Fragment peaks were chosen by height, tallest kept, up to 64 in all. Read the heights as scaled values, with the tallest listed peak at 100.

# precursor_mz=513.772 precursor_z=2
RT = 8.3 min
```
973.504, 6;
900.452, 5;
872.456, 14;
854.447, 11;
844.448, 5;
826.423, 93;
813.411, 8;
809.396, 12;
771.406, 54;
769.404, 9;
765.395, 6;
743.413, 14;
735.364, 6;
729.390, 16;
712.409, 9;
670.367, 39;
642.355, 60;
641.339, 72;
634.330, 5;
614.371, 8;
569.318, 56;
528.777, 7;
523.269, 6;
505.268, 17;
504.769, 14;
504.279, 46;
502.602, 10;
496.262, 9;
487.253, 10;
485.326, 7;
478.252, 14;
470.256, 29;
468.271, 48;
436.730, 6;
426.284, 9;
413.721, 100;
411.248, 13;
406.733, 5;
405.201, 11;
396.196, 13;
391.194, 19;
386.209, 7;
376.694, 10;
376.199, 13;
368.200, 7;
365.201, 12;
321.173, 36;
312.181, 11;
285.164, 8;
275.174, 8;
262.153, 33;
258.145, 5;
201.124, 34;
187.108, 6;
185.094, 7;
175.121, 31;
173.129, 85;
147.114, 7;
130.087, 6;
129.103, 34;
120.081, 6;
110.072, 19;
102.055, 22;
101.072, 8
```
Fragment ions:
mz,ion
175.121,y(1) +R
262.153,y(2) +S
391.194,y(3) +E
504.279,y(4) +L
641.339,y(5) +H
321.173,y(5)^2
769.404,y(6) +Q
826.423,y(7) +G
470.256,y(8)^2 +L
201.124,b(2) +SL
258.145,b(3) +G
386.209,b(4) +Q
523.269,b(5) +H
765.395,b(7) +LE
487.253,y(4)-NH3
376.199,y(6)-H2O^2
376.694,y(6)-NH3^2
809.396,y(7)-NH3
405.201,y(7)-NH3^2
368.200,b(4)-H2O
173.129,a(2)
504.769,p-H2O^2
101.072,immonium Q
102.055,immonium E
110.072,immonium H
505.268,p-H2O^2 13C
What it could be:
1) SLGQHLESR (confident, 99%)
Modifications: none; Molecular formula: C42H71N15O15; Explained intensity: 50%; Bond coverage: 8 of 8; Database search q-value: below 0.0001; Protein: Uncharacterized protein (C3Y92_20305, A0A4P6HRW7)

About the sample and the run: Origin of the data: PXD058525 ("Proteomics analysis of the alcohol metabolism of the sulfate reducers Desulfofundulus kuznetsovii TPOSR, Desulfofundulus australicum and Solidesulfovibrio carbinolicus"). Conditions of this sample: material: cells; genotype: wild type; treatment: electron donor: ethanol; dose: 20 mM; medium: sulfate basal medium with cobalt and vitamin B12; time: mid-exponential phase. The peptides come from proteins digested with trypsin. How were the spectra acquired? On Orbitrap Exploris 480, using HCD.